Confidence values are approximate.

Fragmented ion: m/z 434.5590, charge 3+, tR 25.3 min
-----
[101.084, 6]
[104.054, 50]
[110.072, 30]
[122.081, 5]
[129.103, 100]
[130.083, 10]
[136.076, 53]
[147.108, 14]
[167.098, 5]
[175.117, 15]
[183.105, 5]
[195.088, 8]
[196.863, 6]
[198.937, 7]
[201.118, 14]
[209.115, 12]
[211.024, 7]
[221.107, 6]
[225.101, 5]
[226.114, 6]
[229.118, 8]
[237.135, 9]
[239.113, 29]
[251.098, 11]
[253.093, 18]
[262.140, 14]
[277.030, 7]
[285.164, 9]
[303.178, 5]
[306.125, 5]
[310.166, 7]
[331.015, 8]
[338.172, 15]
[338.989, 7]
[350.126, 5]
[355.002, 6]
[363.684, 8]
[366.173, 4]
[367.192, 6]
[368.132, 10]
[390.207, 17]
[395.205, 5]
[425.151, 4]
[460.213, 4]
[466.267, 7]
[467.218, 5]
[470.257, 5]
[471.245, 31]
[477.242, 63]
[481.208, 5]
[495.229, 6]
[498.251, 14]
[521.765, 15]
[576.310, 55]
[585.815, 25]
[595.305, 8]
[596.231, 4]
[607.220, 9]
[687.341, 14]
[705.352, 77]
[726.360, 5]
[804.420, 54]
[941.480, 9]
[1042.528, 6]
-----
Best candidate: MKTHVEVSSQR, very high, 99%
Modified residues: none | Theoretical neutral mass: 1300.6558 Da | Share of listed intensity explained: 55% | Bonds covered: 10 of 10 | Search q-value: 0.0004 | Residues whose order the peaks leave open: none
Annotation:
104.05 → immonium M
110.07 → immonium H
175.12 → y_1+
229.12 → internal VE
237.14 → internal HV
239.11 → internal TH
285.16 → y_2-H2O+
303.18 → y_2+
363.68 → b_6++
390.21 → y_3+
460.21 → y_4-NH3+
470.26 → a_4+
471.25 → y_8++
477.24 → y_4+
498.25 → b_4+
521.77 → y_9++
576.31 → y_5+
585.82 → y_10++
687.34 → y_6-H2O+
705.35 → y_6+
726.36 → b_6+
804.42 → y_7+
941.48 → y_8+
1042.53 → y_9+

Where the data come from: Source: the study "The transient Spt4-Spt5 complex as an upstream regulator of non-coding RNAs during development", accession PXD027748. The sample was taken from Paramecium tetraurelia. Conditions of this sample: material: whole-cell extract; time: beginning of sexual cycle (meiosis); medium: WGP medium, then starved; extract: anti-FLAG immunoprecipitate. Cleaved with trypsin. Note that the instrument was Q Exactive.